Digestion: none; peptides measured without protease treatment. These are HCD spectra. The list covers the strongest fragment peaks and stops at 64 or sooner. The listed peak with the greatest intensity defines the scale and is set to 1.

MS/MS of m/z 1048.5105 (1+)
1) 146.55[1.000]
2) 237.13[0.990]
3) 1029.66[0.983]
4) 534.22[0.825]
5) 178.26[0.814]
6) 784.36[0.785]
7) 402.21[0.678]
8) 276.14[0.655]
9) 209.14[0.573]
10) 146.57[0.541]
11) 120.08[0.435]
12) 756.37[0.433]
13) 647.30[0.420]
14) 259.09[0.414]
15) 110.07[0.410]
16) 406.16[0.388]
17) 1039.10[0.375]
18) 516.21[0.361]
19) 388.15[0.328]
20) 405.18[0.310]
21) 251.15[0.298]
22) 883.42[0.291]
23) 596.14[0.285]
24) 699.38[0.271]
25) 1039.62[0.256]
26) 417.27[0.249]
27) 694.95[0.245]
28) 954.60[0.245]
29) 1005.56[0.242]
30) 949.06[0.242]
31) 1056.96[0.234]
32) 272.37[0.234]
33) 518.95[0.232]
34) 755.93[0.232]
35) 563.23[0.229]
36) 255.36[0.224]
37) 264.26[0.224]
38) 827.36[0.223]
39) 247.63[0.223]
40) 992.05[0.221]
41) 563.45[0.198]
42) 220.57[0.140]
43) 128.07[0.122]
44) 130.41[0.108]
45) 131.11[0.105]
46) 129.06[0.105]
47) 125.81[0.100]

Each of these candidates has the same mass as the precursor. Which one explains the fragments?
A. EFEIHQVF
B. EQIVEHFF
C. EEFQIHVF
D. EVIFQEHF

The peptide is EEFQIHVF (C).

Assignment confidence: confident
Interpreted peaks:
110.07  imm. H
120.08  imm. F
259.09  b2
402.21  y3
405.18  int. EFQ
406.16  b3
516.21  b4-H2O
534.22  b4
647.30  b5
756.37  a6
784.36  b6
883.42  b7